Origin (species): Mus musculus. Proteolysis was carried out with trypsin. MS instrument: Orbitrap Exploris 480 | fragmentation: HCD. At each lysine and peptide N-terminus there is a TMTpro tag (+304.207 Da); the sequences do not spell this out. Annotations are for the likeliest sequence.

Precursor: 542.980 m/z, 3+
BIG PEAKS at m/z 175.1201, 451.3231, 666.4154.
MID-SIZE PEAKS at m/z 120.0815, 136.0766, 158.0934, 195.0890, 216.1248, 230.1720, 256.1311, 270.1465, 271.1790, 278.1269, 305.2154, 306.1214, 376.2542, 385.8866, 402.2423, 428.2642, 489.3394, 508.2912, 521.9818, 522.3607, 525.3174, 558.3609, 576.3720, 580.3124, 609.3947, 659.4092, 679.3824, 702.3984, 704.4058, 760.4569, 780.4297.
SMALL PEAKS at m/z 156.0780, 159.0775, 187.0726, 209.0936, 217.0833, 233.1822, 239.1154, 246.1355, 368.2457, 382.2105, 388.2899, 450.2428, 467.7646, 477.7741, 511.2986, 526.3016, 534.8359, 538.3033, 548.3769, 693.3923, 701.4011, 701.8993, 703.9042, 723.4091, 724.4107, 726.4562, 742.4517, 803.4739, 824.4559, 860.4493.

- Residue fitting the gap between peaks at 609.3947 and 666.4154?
  Measured gap 57.0207 versus residue mass 57.0215: a match to glycine (G).

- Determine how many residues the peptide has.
  Its length is 10 residues.

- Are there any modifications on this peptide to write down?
  Yes; oxidation on M4.

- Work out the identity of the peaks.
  {"y(1) +K": 451.3231, "y(2) +A": 522.3607, "y(3) +S": 609.3947, "y(4) +G": 666.4154, "y(5) +H": 803.4739, "y(5)++": 402.2423, "b(1) +A": 376.2542, "b(2) +L": 489.3394, "b(3) +S": 576.3720, "b(4) +M[Oxidation]": 723.4091, "b(5) +T": 824.4559, "b(3)-H2O": 558.3609, "b(4)-CH4SO": 659.4092, "b(5)-CH4SO": 760.4569, "a(3)": 548.3769, "intact tag": 305.2154}

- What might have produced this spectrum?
  ALSM[Oxidation]THGSAK 0.99